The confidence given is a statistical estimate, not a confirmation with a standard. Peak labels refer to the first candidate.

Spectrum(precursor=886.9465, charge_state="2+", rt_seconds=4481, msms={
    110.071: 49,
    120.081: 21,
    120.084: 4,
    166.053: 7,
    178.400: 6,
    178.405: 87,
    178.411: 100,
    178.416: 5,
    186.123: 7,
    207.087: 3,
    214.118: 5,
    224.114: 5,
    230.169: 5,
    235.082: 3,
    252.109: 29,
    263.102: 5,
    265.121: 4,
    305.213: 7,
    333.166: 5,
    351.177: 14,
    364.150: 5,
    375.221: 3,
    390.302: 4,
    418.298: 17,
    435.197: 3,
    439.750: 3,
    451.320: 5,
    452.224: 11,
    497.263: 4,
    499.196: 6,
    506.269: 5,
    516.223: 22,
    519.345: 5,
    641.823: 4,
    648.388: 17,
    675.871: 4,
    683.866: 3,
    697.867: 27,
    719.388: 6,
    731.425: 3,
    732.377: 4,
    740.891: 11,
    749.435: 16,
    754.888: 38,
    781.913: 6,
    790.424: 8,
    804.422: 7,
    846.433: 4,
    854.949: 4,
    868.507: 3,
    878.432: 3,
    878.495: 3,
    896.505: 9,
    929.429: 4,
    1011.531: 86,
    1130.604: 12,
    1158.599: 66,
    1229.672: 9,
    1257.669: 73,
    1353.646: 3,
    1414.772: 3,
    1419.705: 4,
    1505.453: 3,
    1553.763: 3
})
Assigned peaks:
110.071	immonium H
120.081	immonium F
166.053	y1
186.123	int(NV-CO)
214.118	int(NV)
224.114	int(HN-CO)
252.109	int(HN)
263.102	int(FD)
265.121	y2
305.213	tag ion
351.177	int(VHN)
364.150	int(TFD)
390.302	a1
418.298	b1
452.224	y4-CH4SO
499.196	y4-NH3
516.223	y4
519.345	b2
648.388	b3
697.867	b9^2
731.425	b4-H2O
749.435	b4
754.888	b10^2
804.422	b11^2
854.949	precursor-CH4SO^2
868.507	a5
878.432	precursor-NH3^2
878.495	b5-H2O
896.505	b5
1011.531	b6
1130.604	a7
1158.599	b7
1229.672	a8
1257.669	b8
Suggested sequence: (tmtpro)-LTETFDFVHNVM(ox)
Conf.: 99%
Modified residues: a TMTpro tag on the N-terminus and oxidation on M12 | Precursor mass error: +0.5 ppm | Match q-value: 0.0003 | Protein: Transcription termination factor 3, mitochondrial (MTERF3, Q96E29) | Species: Homo sapiens | Termini: one end was not made by the enzyme

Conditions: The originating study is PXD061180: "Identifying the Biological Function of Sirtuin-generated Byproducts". In terms of species, the sample is from Homo sapiens. Sample conditions: strain: HCT116; material: cell lysate; extract: soluble fraction after 48-58 °C heat gradient; multiplexed treatments: water control, O-acetyl-ADP-ribose, ADP-ribose, nicotinamide, NAD, AMP (1 mM each). enzyme=trypsin. Peptides were fragmented with HCD and the spectra were recorded on Orbitrap Fusion Lumos.